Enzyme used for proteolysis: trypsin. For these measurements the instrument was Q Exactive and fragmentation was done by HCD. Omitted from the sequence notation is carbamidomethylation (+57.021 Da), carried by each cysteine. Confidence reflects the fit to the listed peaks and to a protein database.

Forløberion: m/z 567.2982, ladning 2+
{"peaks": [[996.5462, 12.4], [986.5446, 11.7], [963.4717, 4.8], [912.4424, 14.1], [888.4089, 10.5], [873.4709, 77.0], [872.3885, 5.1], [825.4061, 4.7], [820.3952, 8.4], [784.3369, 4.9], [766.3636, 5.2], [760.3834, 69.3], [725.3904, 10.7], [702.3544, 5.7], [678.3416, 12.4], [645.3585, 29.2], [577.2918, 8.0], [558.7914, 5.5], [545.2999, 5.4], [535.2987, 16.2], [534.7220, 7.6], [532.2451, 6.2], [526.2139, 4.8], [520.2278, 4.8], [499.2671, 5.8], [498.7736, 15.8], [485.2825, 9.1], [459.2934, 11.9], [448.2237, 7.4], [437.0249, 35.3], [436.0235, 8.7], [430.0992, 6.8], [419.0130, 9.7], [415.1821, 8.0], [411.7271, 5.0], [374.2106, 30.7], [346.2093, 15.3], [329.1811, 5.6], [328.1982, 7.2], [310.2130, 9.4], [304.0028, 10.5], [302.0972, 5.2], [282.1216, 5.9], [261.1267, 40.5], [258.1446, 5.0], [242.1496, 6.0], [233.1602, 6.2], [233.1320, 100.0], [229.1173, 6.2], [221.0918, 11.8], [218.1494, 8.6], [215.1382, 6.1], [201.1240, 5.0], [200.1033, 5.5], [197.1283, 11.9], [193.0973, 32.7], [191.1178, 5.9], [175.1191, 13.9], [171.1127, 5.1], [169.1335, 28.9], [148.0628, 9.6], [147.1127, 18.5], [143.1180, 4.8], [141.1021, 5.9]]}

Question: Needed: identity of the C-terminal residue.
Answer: K, lysine.

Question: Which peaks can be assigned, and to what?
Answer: 147.1127: y1, 218.1494: y2, 346.2093: y3, 459.2934: y4, 645.3585: y6, 760.3834: y7, 873.4709: y8, 986.5446: y9, 261.1267: b2, 374.2106: b3, 201.1240: y2-NH3, 328.1982: y3-H2O, 329.1811: y3-NH3, 197.1283: b2-CH4SO, 310.2130: b3-CH4SO, 233.1320: a2, 535.2987: precursor-CH4SO^2, 558.7914: precursor-NH3^2, 200.1033: int. QA, 229.1173: int. LD, 242.1496: int. IQ, 302.0972: int. DGE, 415.1821: int. LDGE

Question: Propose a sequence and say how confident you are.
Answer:
* M(+15.99)LLDGEIQAK [0.99]

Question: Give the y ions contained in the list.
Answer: y1, y2, y3, y4, y6, y7, y8 and y9.

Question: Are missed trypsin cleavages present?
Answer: None were missed.

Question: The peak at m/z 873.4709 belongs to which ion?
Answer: The ion observed at m/z 873.4709 is y8. It represents the last 8 residues (LDGEIQAK), charge 1+.

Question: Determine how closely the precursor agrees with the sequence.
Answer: Theoretical m/z 567.2972; mass error +1.8 ppm.